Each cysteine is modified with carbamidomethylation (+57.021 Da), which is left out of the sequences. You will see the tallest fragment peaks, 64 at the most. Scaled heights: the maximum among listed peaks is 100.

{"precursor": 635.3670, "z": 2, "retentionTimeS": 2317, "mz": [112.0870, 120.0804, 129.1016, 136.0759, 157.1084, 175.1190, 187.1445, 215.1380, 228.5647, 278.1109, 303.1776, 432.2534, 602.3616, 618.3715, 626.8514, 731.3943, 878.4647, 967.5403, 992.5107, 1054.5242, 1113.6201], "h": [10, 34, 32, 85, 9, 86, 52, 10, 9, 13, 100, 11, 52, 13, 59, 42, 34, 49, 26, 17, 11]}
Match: RGELALVLDGAR
Reliability: 90%
Elemental formula: C54H96N18O17
Calculated mass: 1268.7201 Da
Error: -0.5 ppm
Backbone bonds with an ion: 3 of 11
Taxon: Caulobacter vibrioides
Neutral mass: 1268.719 Da
Order not shown by the fragments: G2-D9, G10-A11
Assigned peaks: 112.0870 (R-NH3 immonium); 157.1084 (y1-H2O); 175.1190 (y1); 303.1776 (y3); 626.8514 (p-NH3^2); 967.5403 (b9); 1113.6201 (y11)
Likely interfering peptide: GGYNFEAVGLSR, 2+, precursor 635.31. Ions: 278.1109 (b3); 432.2534 (y4); 602.3616 (y6); 992.5107 (y9)

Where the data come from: Source organism: Caulobacter vibrioides. Recorded for this sample: strain: NA1000 derivative; material: cells; extract: anti-FLAG co-immunoprecipitation after formaldehyde crosslinking. The peptides come from proteins digested with trypsin. Note that the data were acquired on Q Exactive Plus with HCD fragmentation.